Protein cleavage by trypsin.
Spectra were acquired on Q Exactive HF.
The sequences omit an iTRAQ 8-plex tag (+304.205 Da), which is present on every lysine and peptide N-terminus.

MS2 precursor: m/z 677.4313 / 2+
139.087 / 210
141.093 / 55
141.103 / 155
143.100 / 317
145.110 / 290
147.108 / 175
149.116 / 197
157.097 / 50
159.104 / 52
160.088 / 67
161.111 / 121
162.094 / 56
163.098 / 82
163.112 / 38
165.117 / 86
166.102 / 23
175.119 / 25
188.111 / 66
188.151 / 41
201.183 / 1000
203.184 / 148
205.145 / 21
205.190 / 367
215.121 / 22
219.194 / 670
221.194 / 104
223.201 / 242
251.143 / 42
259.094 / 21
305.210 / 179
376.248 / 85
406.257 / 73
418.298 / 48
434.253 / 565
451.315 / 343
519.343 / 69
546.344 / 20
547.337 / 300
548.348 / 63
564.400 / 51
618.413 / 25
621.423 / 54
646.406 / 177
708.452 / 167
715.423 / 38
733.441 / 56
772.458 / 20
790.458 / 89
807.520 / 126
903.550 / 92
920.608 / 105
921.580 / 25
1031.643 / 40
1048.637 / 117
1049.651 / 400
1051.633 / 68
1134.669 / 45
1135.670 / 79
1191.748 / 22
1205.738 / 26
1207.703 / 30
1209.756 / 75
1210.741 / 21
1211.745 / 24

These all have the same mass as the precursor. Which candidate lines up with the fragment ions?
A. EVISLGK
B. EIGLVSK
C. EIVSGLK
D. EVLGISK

It's C: EIVSGLK.

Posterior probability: 99%
Annotated peaks: 451.315: y1+ | 564.400: y2+ | 621.423: y3+ | 708.452: y4+ | 807.520: y5+ | 920.608: y6+ | 434.253: b1+ | 547.337: b2+ | 646.406: b3+ | 733.441: b4+ | 790.458: b5+ | 903.550: b6+ | 715.423: b4-H2O+ | 406.257: a1+ | 519.343: a2+ | 618.413: a3+ | 305.210: whole tag